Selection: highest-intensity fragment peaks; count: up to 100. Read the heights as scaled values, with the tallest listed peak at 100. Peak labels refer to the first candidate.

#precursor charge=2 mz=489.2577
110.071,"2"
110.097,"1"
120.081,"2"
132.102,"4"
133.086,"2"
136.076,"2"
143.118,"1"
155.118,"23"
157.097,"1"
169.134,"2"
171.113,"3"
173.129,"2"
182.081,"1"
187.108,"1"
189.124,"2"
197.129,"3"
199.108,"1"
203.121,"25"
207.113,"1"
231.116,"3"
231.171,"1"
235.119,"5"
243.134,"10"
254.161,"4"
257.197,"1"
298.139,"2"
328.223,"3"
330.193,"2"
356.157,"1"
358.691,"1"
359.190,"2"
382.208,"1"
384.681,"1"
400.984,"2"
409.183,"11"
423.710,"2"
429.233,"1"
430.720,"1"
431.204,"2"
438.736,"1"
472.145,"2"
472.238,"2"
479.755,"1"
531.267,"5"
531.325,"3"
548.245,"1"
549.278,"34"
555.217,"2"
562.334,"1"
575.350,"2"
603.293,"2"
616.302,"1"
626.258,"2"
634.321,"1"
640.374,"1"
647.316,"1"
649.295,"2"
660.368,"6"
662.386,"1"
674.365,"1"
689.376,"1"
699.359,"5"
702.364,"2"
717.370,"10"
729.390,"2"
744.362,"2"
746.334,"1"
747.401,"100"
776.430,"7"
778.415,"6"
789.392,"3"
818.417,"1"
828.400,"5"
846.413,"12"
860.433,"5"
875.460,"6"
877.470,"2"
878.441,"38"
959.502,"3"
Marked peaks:
y1: 132.102
y2: 189.124
y5: 531.325
y6: 660.368
y7: 747.401
y8: 878.441
b2: 231.116
b5: 603.293
b6: 702.364
b7: 789.392
b8: 846.413
b8++: 423.710
y2-H2O: 171.113
y7-H2O: 729.390
y8-H2O: 860.433
y8-H2O++: 430.720
b8-H2O: 828.400
a2: 203.121
a6: 674.365
a8: 818.417
internal VS: 187.108
Ranking:
1. VMSERVSGL, 0.99
Modifications: none
Elemental formula: C40H72N12O14S
Theoretical neutral mass: 976.5012 Da
Error: -0.3 ppm
Explained intensity: 52%
Bonds covered: 8 of 8
Likely interfering peptide: TPSEPHPVL, charge 2, m/z 488.76; its peaks: b2 199.108, y2 231.171, y3 328.223, y5 562.334, b6 649.295, y7 778.415, y8 875.460

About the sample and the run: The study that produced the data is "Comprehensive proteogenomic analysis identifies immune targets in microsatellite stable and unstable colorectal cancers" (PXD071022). The sample comes from Homo sapiens. Recorded for this sample: material: primary tumor tissue (colon); clinical group: colorectal adenocarcinoma; extract: HLA class I peptides (W6/32 immunoprecipitation). Proteolytic digestion was not part of the sample preparation. Spectra from Orbitrap Ascend.